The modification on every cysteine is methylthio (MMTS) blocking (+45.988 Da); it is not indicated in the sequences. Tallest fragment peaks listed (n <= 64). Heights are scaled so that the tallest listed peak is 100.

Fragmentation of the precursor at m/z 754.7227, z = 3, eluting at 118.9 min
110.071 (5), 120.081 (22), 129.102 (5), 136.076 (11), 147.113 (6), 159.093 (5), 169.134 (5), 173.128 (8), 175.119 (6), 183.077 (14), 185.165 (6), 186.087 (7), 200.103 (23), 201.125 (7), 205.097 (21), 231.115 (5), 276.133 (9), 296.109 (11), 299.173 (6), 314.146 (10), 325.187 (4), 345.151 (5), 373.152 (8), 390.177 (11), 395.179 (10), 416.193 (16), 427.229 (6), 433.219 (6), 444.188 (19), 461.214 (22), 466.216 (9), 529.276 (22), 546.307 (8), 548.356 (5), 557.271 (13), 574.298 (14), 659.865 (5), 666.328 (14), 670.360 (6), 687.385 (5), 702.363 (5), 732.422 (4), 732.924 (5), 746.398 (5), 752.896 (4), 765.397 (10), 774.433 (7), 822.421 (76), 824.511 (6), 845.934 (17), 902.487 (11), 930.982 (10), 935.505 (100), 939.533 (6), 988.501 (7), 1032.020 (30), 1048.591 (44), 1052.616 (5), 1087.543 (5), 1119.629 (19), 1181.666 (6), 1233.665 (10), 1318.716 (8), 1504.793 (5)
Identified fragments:
m/z 175.119: y1
m/z 548.356: y4
m/z 824.511: y6
m/z 939.533: y7
m/z 1052.616: y8
m/z 1181.666: y9
m/z 1318.716: y10
m/z 659.865: y10^2
m/z 1504.793: y12
m/z 752.896: y12^2
m/z 845.934: y13^2
m/z 902.487: y14^2
m/z 930.982: y15^2
m/z 988.501: y16^2
m/z 1032.020: y17^2
m/z 200.103: b2
m/z 1087.543: y18-17^2
m/z 183.077: b2-17
m/z 373.152: internal-WGE
m/z 110.071: imm H
m/z 120.081: imm F
m/z 136.076: imm Y
m/z 159.093: imm W
ID: AQSDGIWGEHEIDYILFLR (prob. 90%)
Elemental formula: C104H152N26O31; Error: +15.3 ppm; Matched intensity: 28%; Taxon: Rattus norvegicus; Order not shown by the fragments: A1-Q2, G8-E9, Y14-I15, L16-L18

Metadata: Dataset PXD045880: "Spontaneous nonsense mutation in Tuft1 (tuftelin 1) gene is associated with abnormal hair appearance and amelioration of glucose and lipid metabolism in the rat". The analysed material came from Rattus norvegicus. Sample conditions: strain: BXH6 recombinant inbred; material: liver; genotype: wild type. The peptides result from digestion with trypsin. Fragmentation was carried out by HCD, with Orbitrap Exploris 480 as the instrument.